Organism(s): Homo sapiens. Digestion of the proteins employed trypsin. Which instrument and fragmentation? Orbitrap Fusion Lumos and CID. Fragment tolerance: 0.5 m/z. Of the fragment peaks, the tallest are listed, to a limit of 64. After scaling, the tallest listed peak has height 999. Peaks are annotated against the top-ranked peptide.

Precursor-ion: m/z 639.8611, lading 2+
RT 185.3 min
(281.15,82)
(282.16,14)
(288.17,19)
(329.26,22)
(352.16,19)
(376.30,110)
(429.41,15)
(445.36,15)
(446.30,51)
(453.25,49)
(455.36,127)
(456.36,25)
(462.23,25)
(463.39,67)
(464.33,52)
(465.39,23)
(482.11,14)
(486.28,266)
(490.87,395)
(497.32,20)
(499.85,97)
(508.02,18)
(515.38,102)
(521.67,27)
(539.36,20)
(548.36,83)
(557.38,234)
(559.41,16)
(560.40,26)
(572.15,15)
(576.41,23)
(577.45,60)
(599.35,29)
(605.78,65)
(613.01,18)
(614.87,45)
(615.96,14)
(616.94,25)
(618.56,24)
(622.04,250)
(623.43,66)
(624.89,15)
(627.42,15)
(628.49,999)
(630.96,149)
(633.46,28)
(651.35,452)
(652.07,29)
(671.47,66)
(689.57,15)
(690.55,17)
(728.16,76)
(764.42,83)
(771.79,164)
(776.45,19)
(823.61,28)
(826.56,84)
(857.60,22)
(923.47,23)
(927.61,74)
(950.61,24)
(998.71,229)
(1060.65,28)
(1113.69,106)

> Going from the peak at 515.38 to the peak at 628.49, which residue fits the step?
The gap is 113.11, which matches leucine or isoleucine (L/I), residue mass 113.08.

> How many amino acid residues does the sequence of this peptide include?
A total of 10 residues.

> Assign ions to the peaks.
y2 = 281.15; b1 = 329.26; y3 = 352.16; y4 = 453.25; b3 = 515.38; b4 = 628.49; prec-H2O²⁺ = 630.96; y6-H2O = 633.46; y6 = 651.35; y7 = 764.42; b6 = 826.56; b7 = 927.61; y9 = 950.61; b8 = 998.71; b9 = 1113.69

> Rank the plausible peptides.
(+229.16)-VSVLPTTADF
Estimated confidence: 99%

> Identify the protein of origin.
Isoleucine--tRNA ligase, cytoplasmic (IARS1, P41252), residues 1253 to 1262.

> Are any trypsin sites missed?
Count: 0.